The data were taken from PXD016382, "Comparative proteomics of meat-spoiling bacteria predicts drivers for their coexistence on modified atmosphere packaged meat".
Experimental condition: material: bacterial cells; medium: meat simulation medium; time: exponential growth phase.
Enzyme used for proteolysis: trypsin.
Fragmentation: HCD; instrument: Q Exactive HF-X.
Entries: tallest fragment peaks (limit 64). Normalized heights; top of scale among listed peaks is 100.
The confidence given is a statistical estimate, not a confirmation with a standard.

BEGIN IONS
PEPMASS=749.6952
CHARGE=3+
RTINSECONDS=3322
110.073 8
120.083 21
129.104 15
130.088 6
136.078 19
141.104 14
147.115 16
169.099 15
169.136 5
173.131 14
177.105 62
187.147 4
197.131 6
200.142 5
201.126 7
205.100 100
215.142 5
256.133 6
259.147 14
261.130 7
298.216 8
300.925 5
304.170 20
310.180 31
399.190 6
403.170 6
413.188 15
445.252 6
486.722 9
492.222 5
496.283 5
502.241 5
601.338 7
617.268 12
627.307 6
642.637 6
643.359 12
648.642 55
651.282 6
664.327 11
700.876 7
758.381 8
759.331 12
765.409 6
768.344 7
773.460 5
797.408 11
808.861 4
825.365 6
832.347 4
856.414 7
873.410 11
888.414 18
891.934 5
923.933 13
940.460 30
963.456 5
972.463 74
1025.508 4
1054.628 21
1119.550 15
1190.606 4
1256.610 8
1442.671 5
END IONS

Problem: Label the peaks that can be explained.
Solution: b2 = 205.10; a2 = 177.11; y17^3+ = 648.64; y2 = 310.18; imm(F) = 120.08; b3 = 304.17; imm(Y) = 136.08; y15^2+ = 888.41; y1 = 147.12; y9 = 1119.55; y1-H2O = 129.10; int. PA = 169.10; int. PA-CO = 141.10; y16^2+ = 923.93; y5 = 643.36; int. PASM(ox)VD = 617.27; y11^2+ = 664.33; y7 = 873.41; imm(H) = 110.07; y10 = 1256.61; y6 = 758.38; y15-CH4SO^2+ = 856.41; int. PASM(ox) = 403.17; y1-NH3 = 130.09; int. VP = 197.13; int. PAS = 256.13; y4 = 496.28; y16-CH4SO^2+ = 891.93; y17-H2O^2+ = 963.46; y12 = 1442.67; int. VP-CO = 169.14; int. PASM(ox)V = 502.24

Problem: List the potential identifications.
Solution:
* GFVPASM(ox)VDAHFVDDFSVYK 0.99